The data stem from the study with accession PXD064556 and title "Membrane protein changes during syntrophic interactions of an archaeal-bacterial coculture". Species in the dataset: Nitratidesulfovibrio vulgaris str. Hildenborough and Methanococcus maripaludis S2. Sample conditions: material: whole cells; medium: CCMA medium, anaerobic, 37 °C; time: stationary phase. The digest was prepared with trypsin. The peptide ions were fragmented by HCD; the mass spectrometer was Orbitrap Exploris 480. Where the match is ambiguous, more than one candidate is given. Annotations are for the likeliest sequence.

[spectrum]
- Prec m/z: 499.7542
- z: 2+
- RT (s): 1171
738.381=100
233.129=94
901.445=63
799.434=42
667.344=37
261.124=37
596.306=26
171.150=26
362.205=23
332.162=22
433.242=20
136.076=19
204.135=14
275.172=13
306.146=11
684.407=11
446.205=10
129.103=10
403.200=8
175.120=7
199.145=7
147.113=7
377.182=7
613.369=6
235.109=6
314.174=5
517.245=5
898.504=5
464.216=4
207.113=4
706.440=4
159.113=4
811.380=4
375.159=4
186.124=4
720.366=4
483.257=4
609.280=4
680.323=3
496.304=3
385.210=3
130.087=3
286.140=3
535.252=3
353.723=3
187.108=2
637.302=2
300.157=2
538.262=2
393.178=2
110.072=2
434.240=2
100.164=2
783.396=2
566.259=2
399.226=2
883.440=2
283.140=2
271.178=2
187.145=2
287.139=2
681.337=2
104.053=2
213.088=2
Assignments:
147.113 y1 +K
204.135 y2 +G
275.172 y3 +A
362.205 y4 +S
433.242 y5 +A
596.306 y6 +Y
667.344 y7 +A
738.381 y8 +A
901.445 y9 +Y
261.124 b2 +PY
332.162 b3 +A
403.200 b4 +A
566.259 b5 +Y
637.302 b6 +A
129.103 y1-H2O
130.087 y1-NH3
186.124 y2-H2O
187.108 y2-NH3
720.366 y8-H2O
883.440 y9-H2O
233.129 a2
207.113 internal YA-CO
235.109 internal YA
287.139 internal ASAG
306.146 internal YAA
377.182 internal AAYA
393.178 internal AYAS
136.076 imm(Y)
Suggested sequence: PYAAYASAGK - secure
PTMs: none | Theoretical neutral mass: 997.4869 Da | Precursor mass error: +7.0 ppm | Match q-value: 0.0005 | Organism: Nitratidesulfovibrio vulgaris | Peptide ends: one end was not made by the enzyme